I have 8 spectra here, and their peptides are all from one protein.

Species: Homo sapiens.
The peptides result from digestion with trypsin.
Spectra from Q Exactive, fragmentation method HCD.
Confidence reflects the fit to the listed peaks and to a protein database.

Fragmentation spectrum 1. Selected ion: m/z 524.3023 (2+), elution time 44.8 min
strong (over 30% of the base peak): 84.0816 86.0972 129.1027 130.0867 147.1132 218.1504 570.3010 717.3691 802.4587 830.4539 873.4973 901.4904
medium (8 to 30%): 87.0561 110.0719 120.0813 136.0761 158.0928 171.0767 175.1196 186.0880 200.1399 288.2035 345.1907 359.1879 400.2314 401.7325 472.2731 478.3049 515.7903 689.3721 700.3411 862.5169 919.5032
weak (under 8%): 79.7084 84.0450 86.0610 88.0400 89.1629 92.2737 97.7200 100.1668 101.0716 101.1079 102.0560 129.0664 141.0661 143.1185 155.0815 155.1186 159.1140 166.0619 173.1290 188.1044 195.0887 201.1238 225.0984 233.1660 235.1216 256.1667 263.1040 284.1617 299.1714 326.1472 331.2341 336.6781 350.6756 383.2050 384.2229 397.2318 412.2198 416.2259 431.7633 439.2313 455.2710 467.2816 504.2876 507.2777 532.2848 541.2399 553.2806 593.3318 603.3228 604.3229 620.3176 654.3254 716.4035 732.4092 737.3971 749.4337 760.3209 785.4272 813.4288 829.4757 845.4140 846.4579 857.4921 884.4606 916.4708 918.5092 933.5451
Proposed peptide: NAIRDFIAK
Match probability: 99%
Fragment matches: K-NH3 immonium = 84.0816, L/I immonium = 86.0972, a1+ = 87.0561, D immonium = 88.0400, K immonium = 101.1079, F immonium = 120.0813, y1-H2O+ = 129.1027, y1-NH3+ = 130.0867, y1+ = 147.1132, a2+ = 158.0928, b2+ = 186.0880, y2-H2O+ = 200.1399, y2-NH3+ = 201.1238, y2+ = 218.1504, internal DF = 263.1040, b3+ = 299.1714, y3+ = 331.2341, b6-NH3++ = 350.6756, b6++ = 359.1879, y7++ = 431.7633, b4+ = 455.2710, y8++ = 467.2816, y4+ = 478.3049, precursor-NH3++ = 515.7903, b5-NH3+ = 553.2806, b5+ = 570.3010, y5+ = 593.3318, a6+ = 689.3721, b6-NH3+ = 700.3411, b6+ = 717.3691, y6-NH3+ = 732.4092, y6+ = 749.4337, a7+ = 802.4587, b7-NH3+ = 813.4288, b7+ = 830.4539, y7+ = 862.5169, a8+ = 873.4973, b8-NH3+ = 884.4606, b8+ = 901.4904, y8+ = 933.5451

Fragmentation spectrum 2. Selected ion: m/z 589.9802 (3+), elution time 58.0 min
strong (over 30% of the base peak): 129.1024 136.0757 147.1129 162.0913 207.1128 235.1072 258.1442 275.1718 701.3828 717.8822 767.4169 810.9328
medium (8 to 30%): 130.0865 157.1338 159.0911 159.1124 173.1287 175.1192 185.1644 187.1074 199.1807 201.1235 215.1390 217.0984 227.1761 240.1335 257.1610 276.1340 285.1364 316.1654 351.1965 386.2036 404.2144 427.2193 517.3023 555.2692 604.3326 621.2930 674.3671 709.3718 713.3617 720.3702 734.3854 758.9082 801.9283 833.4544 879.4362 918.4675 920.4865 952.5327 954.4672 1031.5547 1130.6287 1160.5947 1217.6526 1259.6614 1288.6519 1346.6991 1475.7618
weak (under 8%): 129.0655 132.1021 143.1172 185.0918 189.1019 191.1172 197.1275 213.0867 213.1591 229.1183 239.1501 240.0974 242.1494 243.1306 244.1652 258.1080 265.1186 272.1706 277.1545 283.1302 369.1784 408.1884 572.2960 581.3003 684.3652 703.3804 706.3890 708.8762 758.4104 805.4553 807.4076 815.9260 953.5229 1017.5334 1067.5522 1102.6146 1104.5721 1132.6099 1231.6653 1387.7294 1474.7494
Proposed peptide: FSVSTFRELPSLEQK
Match probability: 99%
Fragment matches: y1-H2O+ = 129.1024, y1-NH3+ = 130.0865, y1+ = 147.1129, internal SV-CO = 159.1124, internal SL-CO = 173.1287, internal PS = 185.0918, internal SV = 187.1074, internal SL = 201.1235, a2+ = 207.1128, b2-H2O+ = 217.0984, b2+ = 235.1072, internal EQ-H2O = 240.0974, y2-H2O+ = 257.1610, internal EQ = 258.1080, y2-NH3+ = 258.1442, y2+ = 275.1718, b3-H2O+ = 316.1654, y6++ = 351.1965, y3-H2O+ = 386.2036, y3+ = 404.2144, internal ELPS = 427.2193, y4+ = 517.3023, y5+ = 604.3326, y11++ = 674.3671, y6+ = 701.3828, y12-H2O++ = 708.8762, y12-NH3++ = 709.3718, y12++ = 717.8822, y13-H2O++ = 758.4104, y13-NH3++ = 758.9082, y13++ = 767.4169, y14-H2O++ = 801.9283, b7-H2O+ = 807.4076, y14++ = 810.9328, b8+ = 954.4672, b9+ = 1067.5522, b12-H2O+ = 1346.6991, b13-H2O+ = 1475.7618

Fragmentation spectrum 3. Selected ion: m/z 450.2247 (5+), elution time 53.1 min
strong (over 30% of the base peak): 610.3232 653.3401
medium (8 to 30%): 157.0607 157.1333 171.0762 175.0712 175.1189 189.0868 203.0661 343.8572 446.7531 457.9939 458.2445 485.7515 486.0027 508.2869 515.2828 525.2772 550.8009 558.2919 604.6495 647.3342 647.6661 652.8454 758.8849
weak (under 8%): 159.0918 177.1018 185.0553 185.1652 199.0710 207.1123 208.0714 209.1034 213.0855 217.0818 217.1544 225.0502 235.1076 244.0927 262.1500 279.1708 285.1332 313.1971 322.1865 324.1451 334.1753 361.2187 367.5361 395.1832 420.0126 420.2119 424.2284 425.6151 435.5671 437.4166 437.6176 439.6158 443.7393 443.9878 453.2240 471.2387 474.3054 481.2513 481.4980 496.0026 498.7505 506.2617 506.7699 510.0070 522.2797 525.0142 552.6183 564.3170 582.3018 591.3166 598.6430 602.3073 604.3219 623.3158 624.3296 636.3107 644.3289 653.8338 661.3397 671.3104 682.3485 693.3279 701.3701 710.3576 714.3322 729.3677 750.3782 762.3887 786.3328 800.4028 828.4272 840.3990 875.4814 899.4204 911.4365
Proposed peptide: DSSEGVRPDGFAHIRDFVSR
Match probability: 99%
Fragment matches: a2+ = 175.0712, y1+ = 175.1189, b2-H2O+ = 185.0553, internal SE-CO = 189.0868, internal SE-H2O = 199.0710, b2+ = 203.0661, internal AH = 209.1034, internal PD = 213.0855, internal SE = 217.0818, y2+ = 262.1500, internal GVR = 313.1971, internal AHI = 322.1865, internal FVS = 334.1753, y8+++ = 343.8572, y3+ = 361.2187, y9+++ = 367.5361, y11+++ = 435.5671, y7++ = 446.7531, y13+++ = 506.2617, y8-NH3++ = 506.7699, y4+ = 508.2869, y8++ = 515.2828, internal HIRD = 522.2797, y9++ = 550.8009, y14+++ = 558.2919, y15+++ = 591.3166, y16+++ = 610.3232, y5+ = 623.3158, y10++ = 624.3296, y11-NH3++ = 644.3289, y11++ = 652.8454, y17+++ = 653.3401, y18+++ = 682.3485, y12++ = 710.3576, y13-NH3++ = 750.3782, y13++ = 758.8849, y6-NH3+ = 762.3887, y14-NH3++ = 828.4272

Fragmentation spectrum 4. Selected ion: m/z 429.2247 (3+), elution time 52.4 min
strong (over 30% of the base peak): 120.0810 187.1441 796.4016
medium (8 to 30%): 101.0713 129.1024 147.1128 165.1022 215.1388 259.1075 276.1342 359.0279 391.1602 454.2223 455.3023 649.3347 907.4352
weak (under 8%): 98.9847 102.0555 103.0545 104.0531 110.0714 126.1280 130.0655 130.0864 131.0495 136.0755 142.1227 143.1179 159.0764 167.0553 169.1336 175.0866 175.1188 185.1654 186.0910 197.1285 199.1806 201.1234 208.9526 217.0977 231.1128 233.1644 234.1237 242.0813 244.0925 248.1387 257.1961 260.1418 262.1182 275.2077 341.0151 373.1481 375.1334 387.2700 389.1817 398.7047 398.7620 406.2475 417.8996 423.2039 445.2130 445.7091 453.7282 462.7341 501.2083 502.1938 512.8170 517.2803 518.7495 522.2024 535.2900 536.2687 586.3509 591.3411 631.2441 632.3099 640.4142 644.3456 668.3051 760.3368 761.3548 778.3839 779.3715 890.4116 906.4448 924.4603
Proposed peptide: TLFQFNEMKK
Match probability: 99%
Fragment matches: Q immonium = 101.0713, E immonium = 102.0555, M immonium = 104.0531, F immonium = 120.0810, y1-H2O+ = 129.1024, y1-NH3+ = 130.0864, y1+ = 147.1128, a2+ = 187.1441, b2-H2O+ = 197.1285, b2+ = 215.1388, internal FN-CO = 234.1237, internal NE = 244.0925, internal FQ-CO = 248.1387, y2-H2O+ = 257.1961, internal MK = 260.1418, internal FN = 262.1182, y2+ = 275.2077, internal FQ = 276.1342, internal FNE-H2O = 373.1481, internal NEM = 375.1334, internal FNE = 391.1602, y6++ = 398.7047, y3+ = 406.2475, internal FQF = 423.2039, y7-H2O++ = 453.7282, y7-NH3++ = 454.2223, y7++ = 462.7341, y4-H2O+ = 517.2803, internal FNEM = 522.2024, y4+ = 535.2900, y8++ = 536.2687, y5-NH3+ = 632.3099, y5+ = 649.3347, y6-H2O+ = 778.3839, y6-NH3+ = 779.3715, y6+ = 796.4016, y7-H2O+ = 906.4448, y7-NH3+ = 907.4352, y7+ = 924.4603

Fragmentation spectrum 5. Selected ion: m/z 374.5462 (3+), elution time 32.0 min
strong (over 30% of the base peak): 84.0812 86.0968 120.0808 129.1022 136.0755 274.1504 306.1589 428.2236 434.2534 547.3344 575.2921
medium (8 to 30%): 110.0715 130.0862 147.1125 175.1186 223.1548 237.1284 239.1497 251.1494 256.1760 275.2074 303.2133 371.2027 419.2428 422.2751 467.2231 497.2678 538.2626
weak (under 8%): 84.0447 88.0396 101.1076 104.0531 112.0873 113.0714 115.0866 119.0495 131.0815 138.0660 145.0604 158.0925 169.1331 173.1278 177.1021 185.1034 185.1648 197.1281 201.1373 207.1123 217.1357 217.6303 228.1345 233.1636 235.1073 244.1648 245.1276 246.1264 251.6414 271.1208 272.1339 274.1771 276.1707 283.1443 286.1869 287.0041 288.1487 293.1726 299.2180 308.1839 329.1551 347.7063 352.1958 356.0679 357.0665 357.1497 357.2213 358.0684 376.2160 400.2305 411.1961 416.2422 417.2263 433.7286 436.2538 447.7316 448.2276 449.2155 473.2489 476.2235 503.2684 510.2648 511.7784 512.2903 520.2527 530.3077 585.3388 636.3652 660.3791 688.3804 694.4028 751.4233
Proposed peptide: VRN(+0.98)GFLMRK
Match probability: 99%
Fragment matches: K-NH3 immonium = 84.0812, L/I immonium = 86.0968, K immonium = 101.1076, M immonium = 104.0531, R-NH3 immonium = 112.0873, b2-NH3++ = 120.0808, y1-H2O+ = 129.1022, y1-NH3+ = 130.0862, y1+ = 147.1125, b3-H2O++ = 177.1021, y3++ = 217.6303, b2-NH3+ = 239.1497, b2+ = 256.1760, internal RN(+0.98) = 272.1339, y2-NH3+ = 286.1869, b5++ = 288.1487, y2+ = 303.2133, internal RN(+0.98)G = 329.1551, y5++ = 347.7063, b3+ = 371.2027, y6++ = 376.2160, a4+ = 400.2305, b4-NH3+ = 411.1961, y3-H2O+ = 416.2422, y3-NH3+ = 417.2263, b4+ = 428.2236, y7++ = 433.7286, y3+ = 434.2534, internal RN(+0.98)GF = 476.2235, y8-NH3++ = 503.2684, y8++ = 511.7784, y4-NH3+ = 530.3077, y4+ = 547.3344, b5+ = 575.2921, a6+ = 660.3791, b6+ = 688.3804, y5+ = 694.4028, y6+ = 751.4233

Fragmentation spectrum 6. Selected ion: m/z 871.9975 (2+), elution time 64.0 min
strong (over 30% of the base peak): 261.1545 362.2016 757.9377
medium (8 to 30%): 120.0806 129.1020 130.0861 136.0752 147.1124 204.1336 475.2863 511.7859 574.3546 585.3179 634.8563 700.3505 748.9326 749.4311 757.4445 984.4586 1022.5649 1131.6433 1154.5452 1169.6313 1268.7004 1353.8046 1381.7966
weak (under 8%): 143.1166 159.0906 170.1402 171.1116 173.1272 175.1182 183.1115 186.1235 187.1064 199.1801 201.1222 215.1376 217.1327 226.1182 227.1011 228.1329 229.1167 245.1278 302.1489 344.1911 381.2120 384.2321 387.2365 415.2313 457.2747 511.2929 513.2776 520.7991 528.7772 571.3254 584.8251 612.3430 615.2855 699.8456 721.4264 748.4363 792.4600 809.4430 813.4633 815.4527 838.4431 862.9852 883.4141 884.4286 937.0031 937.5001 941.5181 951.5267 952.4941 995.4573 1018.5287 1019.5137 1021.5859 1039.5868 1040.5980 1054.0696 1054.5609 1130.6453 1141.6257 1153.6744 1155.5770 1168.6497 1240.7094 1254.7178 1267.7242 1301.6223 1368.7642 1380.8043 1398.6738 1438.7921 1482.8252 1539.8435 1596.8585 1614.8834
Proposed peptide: LDQRVPQ(+0.98)IAFVITGGK
Match probability: 98%
Fragment matches: F immonium = 120.0806, y1-H2O+ = 129.1020, y1-NH3+ = 130.0861, y1+ = 147.1124, y2-H2O+ = 186.1235, y2-NH3+ = 187.1064, a2+ = 201.1222, y2+ = 204.1336, internal IT = 215.1376, internal PQ(+0.98) = 227.1011, b2+ = 229.1167, y3+ = 261.1545, y4-H2O+ = 344.1911, y4+ = 362.2016, internal QRV = 384.2321, y5-H2O+ = 457.2747, y5+ = 475.2863, b9++ = 511.7859, b4+ = 513.2776, y6+ = 574.3546, b10++ = 585.3179, b5+ = 612.3430, b11++ = 634.8563, y7+ = 721.4264, y14-H2O++ = 748.9326, y14-NH3++ = 749.4311, y14++ = 757.9377, y8+ = 792.4600, y15++ = 815.4527, b7+ = 838.4431, precursor-H2O++ = 862.9852, b8+ = 951.5267, b9+ = 1022.5649, y11+ = 1131.6433, b10+ = 1169.6313, a11+ = 1240.7094, b11+ = 1268.7004, b12+ = 1381.7966, b13+ = 1482.8252, b14+ = 1539.8435, b15+ = 1596.8585

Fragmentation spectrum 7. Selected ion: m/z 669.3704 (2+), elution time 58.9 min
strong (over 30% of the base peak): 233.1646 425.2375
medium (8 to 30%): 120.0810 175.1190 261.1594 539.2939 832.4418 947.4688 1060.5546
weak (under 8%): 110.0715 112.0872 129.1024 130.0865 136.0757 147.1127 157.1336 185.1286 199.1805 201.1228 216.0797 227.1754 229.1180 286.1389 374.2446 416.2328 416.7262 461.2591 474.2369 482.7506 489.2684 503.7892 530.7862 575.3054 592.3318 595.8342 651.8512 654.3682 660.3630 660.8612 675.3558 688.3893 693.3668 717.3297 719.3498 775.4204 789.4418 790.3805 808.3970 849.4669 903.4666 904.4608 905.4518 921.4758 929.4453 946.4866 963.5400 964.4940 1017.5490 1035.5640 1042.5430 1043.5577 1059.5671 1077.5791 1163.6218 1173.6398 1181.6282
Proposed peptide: FLLDGSINFRR
Match probability: 99%
Fragment matches: R-NH3 immonium = 112.0872, F immonium = 120.0810, y1+ = 175.1190, internal LL-CO = 199.1805, internal SI = 201.1228, internal LL = 227.1754, internal LD = 229.1180, a2+ = 233.1646, b2+ = 261.1594, internal LDG = 286.1389, b3+ = 374.2446, y7-H2O++ = 416.2328, y7-NH3++ = 416.7262, y7++ = 425.2375, y3-NH3+ = 461.2591, y8-NH3++ = 474.2369, y8++ = 482.7506, b4+ = 489.2684, y9++ = 539.2939, y4-NH3+ = 575.3054, y4+ = 592.3318, y10++ = 595.8342, precursor-H2O++ = 660.3630, precursor-NH3++ = 660.8612, y5-NH3+ = 688.3893, y6-NH3+ = 775.4204, y7-NH3+ = 832.4418, y7+ = 849.4669, y8-H2O+ = 946.4866, y8-NH3+ = 947.4688, y8+ = 964.4940, y9-H2O+ = 1059.5671, y9-NH3+ = 1060.5546, y9+ = 1077.5791, b10+ = 1163.6218, y10-NH3+ = 1173.6398

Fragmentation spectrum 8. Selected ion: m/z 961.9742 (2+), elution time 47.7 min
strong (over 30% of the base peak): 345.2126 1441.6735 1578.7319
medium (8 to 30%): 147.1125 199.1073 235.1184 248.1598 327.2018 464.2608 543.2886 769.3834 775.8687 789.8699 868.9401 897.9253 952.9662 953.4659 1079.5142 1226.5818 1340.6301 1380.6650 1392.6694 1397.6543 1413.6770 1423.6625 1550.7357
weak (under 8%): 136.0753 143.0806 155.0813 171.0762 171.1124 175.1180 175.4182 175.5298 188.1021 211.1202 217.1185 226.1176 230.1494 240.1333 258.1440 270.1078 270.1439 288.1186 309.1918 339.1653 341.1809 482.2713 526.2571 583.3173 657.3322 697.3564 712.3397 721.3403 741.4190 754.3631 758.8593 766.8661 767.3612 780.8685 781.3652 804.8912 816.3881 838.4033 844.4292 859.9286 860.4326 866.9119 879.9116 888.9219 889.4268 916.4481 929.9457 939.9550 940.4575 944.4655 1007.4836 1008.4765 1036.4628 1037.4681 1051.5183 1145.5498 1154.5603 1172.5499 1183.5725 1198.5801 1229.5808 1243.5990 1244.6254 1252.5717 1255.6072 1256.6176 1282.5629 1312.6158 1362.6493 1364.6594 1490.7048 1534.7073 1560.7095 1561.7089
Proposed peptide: ADTVRPEFYFNTHPTK
Match probability: 99%
Fragment matches: Y immonium = 136.0753, y1+ = 147.1125, internal PT-CO = 171.1124, internal PT = 199.1073, y2-H2O+ = 230.1494, internal HP = 235.1184, y2+ = 248.1598, b3-H2O+ = 270.1078, b3+ = 288.1186, y3-H2O+ = 327.2018, y3+ = 345.2126, y4-H2O+ = 464.2608, y4+ = 482.2713, b5-NH3+ = 526.2571, b5+ = 543.2886, y5+ = 583.3173, y6+ = 697.3564, b12-H2O++ = 712.3397, b12++ = 721.3403, b7+ = 769.3834, b13-H2O++ = 780.8685, b13-H2O++ isotope = 781.3652, b13++ = 789.8699, b14++ = 838.4033, y7+ = 844.4292, y14-H2O++ = 859.9286, y14-NH3++ = 860.4326, y14++ = 868.9401, b15-H2O++ = 879.9116, b15++ = 888.9219, b15++ isotope = 889.4268, b8+ = 916.4481, precursor-H2O++ = 952.9662, precursor-NH3++ = 953.4659, y8+ = 1007.4836, a9+ = 1051.5183, b9+ = 1079.5142, y9+ = 1154.5603, a10+ = 1198.5801, b10+ = 1226.5818, b11+ = 1340.6301, y11-H2O+ = 1362.6493, y11+ = 1380.6650, a12+ = 1413.6770, b12-H2O+ = 1423.6625, b12+ = 1441.6735, a13+ = 1550.7357, b13-H2O+ = 1560.7095, b13-NH3+ = 1561.7089, b13+ = 1578.7319

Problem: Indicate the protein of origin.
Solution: Collagen alpha-3(VI) chain (COL6A3, P12111).